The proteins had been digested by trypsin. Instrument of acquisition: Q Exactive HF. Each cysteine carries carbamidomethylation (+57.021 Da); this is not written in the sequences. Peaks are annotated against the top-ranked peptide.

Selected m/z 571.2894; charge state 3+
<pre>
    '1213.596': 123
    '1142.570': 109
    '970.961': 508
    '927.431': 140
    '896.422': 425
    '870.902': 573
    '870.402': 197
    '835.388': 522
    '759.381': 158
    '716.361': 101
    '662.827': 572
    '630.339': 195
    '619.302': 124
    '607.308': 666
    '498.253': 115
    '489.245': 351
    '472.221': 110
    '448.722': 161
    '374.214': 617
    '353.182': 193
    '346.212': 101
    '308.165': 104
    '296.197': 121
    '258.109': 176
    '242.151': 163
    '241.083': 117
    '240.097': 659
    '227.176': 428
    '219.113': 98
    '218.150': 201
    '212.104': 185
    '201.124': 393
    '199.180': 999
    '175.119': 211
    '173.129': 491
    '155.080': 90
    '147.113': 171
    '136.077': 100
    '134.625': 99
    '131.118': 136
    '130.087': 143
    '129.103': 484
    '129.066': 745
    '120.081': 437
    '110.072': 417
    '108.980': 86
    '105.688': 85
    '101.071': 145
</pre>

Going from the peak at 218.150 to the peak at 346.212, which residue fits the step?
Subtraction gives 128.062, which matches the residue mass of glutamine (Q) (128.059).

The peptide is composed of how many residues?
A total of 14 residues.

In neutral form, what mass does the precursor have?
Taking the proton mass 1.00728 off the m/z and then multiplying by 3 gives 1710.846 Da.

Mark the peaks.
immonium Q (101.071), immonium H (110.072), immonium F (120.081), y1-18 (129.103), y1-17 (130.087), y1 (147.113), y2-17 (201.124), y2 (218.150), internal AF (219.113), b2-18 (240.097), b2-17 (241.083), internal QL (242.151), b2 (258.109), y3 (346.212), b3-18 (353.182), y7^2 (448.722), y8-18^2 (489.245), y8^2 (498.253), y10^2 (607.308), y5 (630.339), y11-17^2 (662.827), y6 (759.381), y7 (896.422), y9 (1142.570), y10 (1213.596)

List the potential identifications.
  EQLQAFVHEHFQAK (0.99)

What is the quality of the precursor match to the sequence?
The calculated value is m/z 571.2899, and the resulting error is -0.8 ppm.